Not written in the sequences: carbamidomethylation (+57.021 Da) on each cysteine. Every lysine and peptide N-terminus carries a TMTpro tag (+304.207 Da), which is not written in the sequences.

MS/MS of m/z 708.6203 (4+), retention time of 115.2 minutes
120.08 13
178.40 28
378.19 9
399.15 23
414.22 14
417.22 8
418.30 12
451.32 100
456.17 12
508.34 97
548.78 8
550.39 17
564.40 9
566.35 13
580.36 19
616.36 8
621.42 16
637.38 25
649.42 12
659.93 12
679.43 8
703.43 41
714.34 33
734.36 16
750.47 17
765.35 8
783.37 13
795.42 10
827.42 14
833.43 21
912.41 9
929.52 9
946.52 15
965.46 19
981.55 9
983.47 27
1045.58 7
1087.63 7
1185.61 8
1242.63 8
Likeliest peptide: S[Phospho]LELSSLAGPGEDPLSADSLGK
Confidence in the match: 90%
Modified residues: phosphorylation on S1
Elemental formula: C107[13C]14H202N25[15N]4O45P
Mass error: +0.8 ppm
Intensity explained: 48%
Taxon: Homo sapiens
Neutral mass: 2830.452 Da
Order not fixed by the main ion series: S1-E3, S5-A8, P10-L15, S16-S19
What each peak is: PGED internal 399.15; y1 451.32; y2 508.34; b3-H3PO4 616.36; y3 621.42; b3 714.34; y13++ 795.42; b4 827.42; y7 981.55; b6-H2O 983.47; b8-H3PO4 1087.63; b8 1185.61; b9 1242.63

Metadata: Organism of origin: Homo sapiens. The sample: extract: phosphopeptide enrichment (Fe-NTA). Digestion of the proteins employed trypsin. Tandem mass spectra were obtained on Orbitrap Fusion Lumos by means of HCD fragmentation.